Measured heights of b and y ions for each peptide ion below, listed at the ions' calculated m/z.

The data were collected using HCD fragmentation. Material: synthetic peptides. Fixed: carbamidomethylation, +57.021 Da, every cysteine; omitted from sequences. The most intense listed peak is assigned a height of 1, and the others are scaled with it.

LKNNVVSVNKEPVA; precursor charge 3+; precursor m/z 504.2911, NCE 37
m/z 189.123 intensidad 0.21 y2; m/z 235.640 intensidad 0.03 b4++; m/z 242.186 intensidad 0.26 b2; m/z 285.174 intensidad 0.13 b5++; m/z 286.176 intensidad 0.56 y3;
m/z 356.229 intensidad 0.16 b3; m/z 378.224 intensidad 0.04 b7++; m/z 415.219 intensidad 0.14 y4; m/z 470.272 intensidad 0.48 b4; m/z 543.314 intensidad 0.14 y5;
m/z 569.341 intensidad 1.00 b5; m/z 613.349 intensidad 0.24 b11++; m/z 657.357 intensidad 0.50 y6; m/z 661.875 intensidad 0.03 b12++; m/z 668.409 intensidad 0.18 b6;
m/z 711.409 intensidad 0.03 b13++; m/z 755.441 intensidad 0.19 b7; m/z 756.425 intensidad 0.12 y7; m/z 843.457 intensidad 0.17 y8; m/z 854.509 intensidad 0.05 b8;
m/z 968.552 intensidad 0.08 b9

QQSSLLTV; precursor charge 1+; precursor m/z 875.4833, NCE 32
m/z 219.134 intensidad 0.23 y2; m/z 257.124 intensidad 1.00 b2; m/z 332.218 intensidad 0.08 y3; m/z 344.156 intensidad 0.54 b3; m/z 431.188 intensidad 0.38 b4;
m/z 544.273 intensidad 0.64 b5; m/z 657.357 intensidad 0.31 b6; m/z 758.404 intensidad 0.18 b7

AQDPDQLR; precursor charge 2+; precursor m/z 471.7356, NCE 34
m/z 175.119 intensidad 0.12 y1; m/z 200.103 intensidad 0.23 b2; m/z 288.203 intensidad 0.03 y2; m/z 314.674 intensidad 0.12 y5++; m/z 315.130 intensidad 0.09 b3;
m/z 416.262 intensidad 0.22 y3; m/z 531.289 intensidad 0.08 y4; m/z 628.341 intensidad 1.00 y5; m/z 743.368 intensidad 0.31 y6

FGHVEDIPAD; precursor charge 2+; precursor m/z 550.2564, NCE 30
m/z 134.045 intensidad 0.10 y1; m/z 205.097 intensidad 0.06 b2; m/z 302.135 intensidad 1.00 y3; m/z 342.156 intensidad 0.11 b3; m/z 343.151 intensidad 0.03 b6++;
m/z 399.693 intensidad 0.02 b7++; m/z 441.224 intensidad 0.09 b4; m/z 448.219 intensidad 0.07 b8++; m/z 570.267 intensidad 0.08 b5; m/z 685.294 intensidad 0.43 b6;
m/z 798.378 intensidad 0.93 b7; m/z 966.468 intensidad 0.03 b9

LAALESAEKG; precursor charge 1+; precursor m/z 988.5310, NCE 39
m/z 185.128 intensidad 1.00 b2; m/z 204.134 intensidad 0.25 y2; m/z 256.166 intensidad 0.88 b3; m/z 333.177 intensidad 0.06 y3; m/z 369.250 intensidad 0.05 b4;
m/z 404.214 intensidad 0.05 y4; m/z 491.246 intensidad 0.08 y5; m/z 498.292 intensidad 0.02 b5; m/z 585.324 intensidad 0.01 b6; m/z 620.289 intensidad 0.03 y6;
m/z 733.373 intensidad 0.01 y7; m/z 804.410 intensidad 0.01 y8

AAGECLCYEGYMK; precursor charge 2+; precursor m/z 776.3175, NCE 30
m/z 143.081 intensidad 0.21 b2; m/z 147.113 intensidad 0.17 y1; m/z 200.103 intensidad 0.21 b3; m/z 278.153 intensidad 0.23 y2; m/z 329.146 intensidad 0.16 b4;
m/z 441.217 intensidad 0.06 y3; m/z 475.691 intensidad 0.01 y7++; m/z 489.176 intensidad 0.08 b5; m/z 498.238 intensidad 0.39 y4; m/z 602.260 intensidad 0.04 b6;
m/z 612.248 intensidad 0.20 y9++; m/z 627.281 intensidad 0.22 y5; m/z 740.799 intensidad 0.05 y12++; m/z 762.291 intensidad 0.01 b7; m/z 790.344 intensidad 0.43 y6;
m/z 950.375 intensidad 1.00 y7; m/z 1063.459 intensidad 0.54 y8; m/z 1111.418 intensidad 0.01 b10; m/z 1223.489 intensidad 0.57 y9; m/z 1352.532 intensidad 0.04 y10;
m/z 1409.553 intensidad 0.20 y11

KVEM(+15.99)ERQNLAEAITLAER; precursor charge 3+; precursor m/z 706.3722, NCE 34
m/z 175.119 intensidad 0.71 y1; m/z 228.171 intensidad 0.15 b2; m/z 304.162 intensidad 0.05 y2; m/z 357.213 intensidad 0.07 b3; m/z 375.199 intensidad 0.24 y3;
m/z 459.229 intensidad 0.05 b7++; m/z 488.283 intensidad 0.29 y4; m/z 516.251 intensidad 0.25 b8++; m/z 572.793 intensidad 0.16 b9++; m/z 589.330 intensidad 1.00 y5;
m/z 608.311 intensidad 0.13 b10++; m/z 672.832 intensidad 0.25 b11++; m/z 702.414 intensidad 0.55 y6; m/z 708.351 intensidad 0.18 b12++; m/z 742.913 intensidad 0.16 y13++;
m/z 773.452 intensidad 0.73 y7; m/z 807.434 intensidad 0.16 y14++; m/z 880.952 intensidad 0.15 y15++; m/z 902.494 intensidad 0.65 y8; m/z 917.451 intensidad 0.07 b7;
m/z 945.473 intensidad 0.44 y16++; m/z 973.531 intensidad 0.65 y9; m/z 995.007 intensidad 0.29 y17++; m/z 1031.494 intensidad 0.04 b8; m/z 1086.615 intensidad 0.07 y10;
m/z 1200.658 intensidad 0.05 y11

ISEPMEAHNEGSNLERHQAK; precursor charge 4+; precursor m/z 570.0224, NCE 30
m/z 147.113 intensidad 0.03 y1; m/z 201.123 intensidad 0.09 b2; m/z 218.150 intensidad 0.02 y2; m/z 320.188 intensidad 0.02 y5++; m/z 507.250 intensidad 0.01 y13+++;
m/z 530.929 intensidad 0.03 y14+++; m/z 573.943 intensidad 0.04 y15+++; m/z 617.624 intensidad 0.09 y16+++; m/z 634.821 intensidad 0.02 y11++; m/z 644.627 intensidad 0.08 b17+++;
m/z 649.974 intensidad 1.00 y17+++; m/z 687.313 intensidad 0.38 b18+++; m/z 691.842 intensidad 0.09 y12++; m/z 692.989 intensidad 0.02 y18+++; m/z 721.999 intensidad 0.17 y19+++;
m/z 760.372 intensidad 0.13 y13++; m/z 768.411 intensidad 0.02 y6; m/z 795.890 intensidad 0.13 y14++; m/z 860.411 intensidad 0.13 y15++; m/z 925.932 intensidad 0.08 y16++;
m/z 966.437 intensidad 0.02 b17++; m/z 974.458 intensidad 0.18 y17++

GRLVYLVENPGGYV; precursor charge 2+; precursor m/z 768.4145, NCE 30
m/z 118.086 intensidad 0.03 y1; m/z 281.150 intensidad 0.28 y2; m/z 426.282 intensidad 0.11 b4; m/z 492.245 intensidad 1.00 y5; m/z 589.346 intensidad 0.12 b5;
m/z 599.833 intensidad 0.04 b11++; m/z 606.288 intensidad 0.08 y6; m/z 628.343 intensidad 0.05 b12++; m/z 702.430 intensidad 0.23 b6; m/z 801.498 intensidad 0.32 b7;
m/z 930.541 intensidad 0.34 b8; m/z 1044.584 intensidad 0.99 b9; m/z 1198.658 intensidad 0.09 b11; m/z 1255.679 intensidad 0.46 b12; m/z 1418.743 intensidad 0.03 b13

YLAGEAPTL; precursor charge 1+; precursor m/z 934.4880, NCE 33
m/z 233.150 intensidad 0.26 y2; m/z 277.155 intensidad 0.36 b2; m/z 330.202 intensidad 1.00 y3; m/z 348.192 intensidad 0.18 b3; m/z 401.239 intensidad 0.21 y4;
m/z 405.213 intensidad 0.06 b4; m/z 534.256 intensidad 0.10 b5; m/z 605.293 intensidad 0.04 b6

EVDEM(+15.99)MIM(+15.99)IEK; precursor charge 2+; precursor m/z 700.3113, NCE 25
m/z 147.113 intensidad 0.38 y1; m/z 229.118 intensidad 0.33 b2; m/z 276.155 intensidad 0.45 y2; m/z 344.145 intensidad 0.07 b3; m/z 389.239 intensidad 0.46 y3;
m/z 464.221 intensidad 0.16 y7++; m/z 473.188 intensidad 0.08 b4; m/z 528.742 intensidad 0.12 y8++; m/z 536.275 intensidad 1.00 y4; m/z 586.256 intensidad 0.37 y9++;
m/z 620.223 intensidad 0.06 b5; m/z 635.790 intensidad 0.12 y10++; m/z 649.359 intensidad 0.62 y5; m/z 751.264 intensidad 0.07 b6; m/z 780.399 intensidad 0.78 y6;
m/z 927.435 intensidad 0.66 y7; m/z 1011.383 intensidad 0.07 b8; m/z 1056.477 intensidad 0.24 y8; m/z 1124.467 intensidad 0.02 b9; m/z 1171.504 intensidad 0.86 y9;
m/z 1253.510 intensidad 0.02 b10

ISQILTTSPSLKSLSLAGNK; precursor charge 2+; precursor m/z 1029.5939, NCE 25
m/z 318.177 intensidad 0.25 y3; m/z 329.182 intensidad 0.38 b3; m/z 389.214 intensidad 0.12 y4; m/z 442.266 intensidad 0.50 b4; m/z 555.350 intensidad 0.25 b5;
m/z 752.422 intensidad 0.12 y15++; m/z 789.446 intensidad 0.25 y8; m/z 808.965 intensidad 0.25 y16++; m/z 865.507 intensidad 0.25 y17++; m/z 929.536 intensidad 0.12 y18++;
m/z 973.052 intensidad 0.25 y19++; m/z 1214.710 intensidad 1.00 y12; m/z 1301.742 intensidad 0.62 y13; m/z 1402.790 intensidad 0.50 y14; m/z 1503.838 intensidad 0.62 y15;
m/z 1616.922 intensidad 0.38 y16

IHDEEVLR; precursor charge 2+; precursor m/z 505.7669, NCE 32
m/z 175.119 intensidad 0.06 y1; m/z 251.150 intensidad 0.23 b2; m/z 366.177 intensidad 0.04 b3; m/z 387.271 intensidad 0.04 y3; m/z 449.225 intensidad 1.00 y7++;
m/z 516.314 intensidad 0.06 y4; m/z 645.357 intensidad 0.22 y5; m/z 723.331 intensidad 0.02 b6; m/z 760.384 intensidad 0.77 y6; m/z 897.442 intensidad 0.06 y7

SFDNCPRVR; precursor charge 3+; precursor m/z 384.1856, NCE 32
m/z 175.119 intensidad 0.19 y1; m/z 235.108 intensidad 0.06 b2; m/z 264.174 intensidad 0.09 y4++; m/z 274.187 intensidad 0.05 y2; m/z 344.190 intensidad 0.08 y5++;
m/z 401.211 intensidad 0.78 y6++; m/z 458.725 intensidad 1.00 y7++; m/z 527.341 intensidad 0.05 y4; m/z 532.259 intensidad 0.20 y8++